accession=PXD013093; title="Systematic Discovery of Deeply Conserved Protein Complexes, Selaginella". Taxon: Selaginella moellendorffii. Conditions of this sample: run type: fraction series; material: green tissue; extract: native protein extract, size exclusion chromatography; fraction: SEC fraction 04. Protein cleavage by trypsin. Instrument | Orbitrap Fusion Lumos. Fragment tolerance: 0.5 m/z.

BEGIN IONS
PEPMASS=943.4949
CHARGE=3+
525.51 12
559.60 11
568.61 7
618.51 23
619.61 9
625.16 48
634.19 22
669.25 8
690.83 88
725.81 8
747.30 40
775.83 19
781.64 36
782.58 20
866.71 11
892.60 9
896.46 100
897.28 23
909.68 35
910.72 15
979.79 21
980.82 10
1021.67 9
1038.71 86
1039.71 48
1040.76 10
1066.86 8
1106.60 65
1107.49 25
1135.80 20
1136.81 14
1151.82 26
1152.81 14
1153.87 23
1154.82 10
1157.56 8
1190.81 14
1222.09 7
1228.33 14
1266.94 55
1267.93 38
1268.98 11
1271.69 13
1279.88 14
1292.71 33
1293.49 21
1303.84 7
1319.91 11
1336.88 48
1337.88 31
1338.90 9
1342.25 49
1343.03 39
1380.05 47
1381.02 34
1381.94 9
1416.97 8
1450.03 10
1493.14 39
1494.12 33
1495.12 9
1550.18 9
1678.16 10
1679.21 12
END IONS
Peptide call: (ac)-VNIRPDEISSIILGQIEQYDQEVK
Conf.: 0.99
Could also be: none in contention
Elemental formula: C124H202N32O43
Precursor error: +0.9 ppm
Explained intensity: 71%
Bond coverage: 14 of 23
Source protein: ATP synthase subunit alpha (atpA, C7B2E9)
Taxon: Selaginella moellendorffii
Order not shown by the fragments: V1-R4, P5-E7, D20-K24
Peak annotations: b4 525.51, b10-H2O²⁺ 568.61, y5 618.51, y5 M+1 619.61, b11²⁺ 634.19, y11²⁺ 669.25, b12²⁺ 690.83, y12²⁺ 725.81, b13²⁺ 747.30, b14²⁺ 775.83, y6 781.64, y6 M+1 782.58, b7 866.71, y7-NH3 892.60, b16²⁺ 896.46, y7 909.68, y7 M+1 910.72, b8 979.79, b8 M+1 980.82, y8-NH3 1021.67, y8 1038.71, y8 M+1 1039.71, b9 1066.86, b10-H2O 1135.80, y9 1151.82, b10 1153.87, b10 M+1 1154.82, y21-H2O²⁺ 1222.09, b11 1266.94, b11 M+1 1267.93, y10 1279.88, y11-NH3 1319.91, y11 1336.88, y11 M+1 1337.88, b12 1380.05, b12 M+1 1381.02, y12 1450.03, b13 1493.14, b13 M+1 1494.12, b14 1550.18, b15 1678.16, b15 M+1 1679.21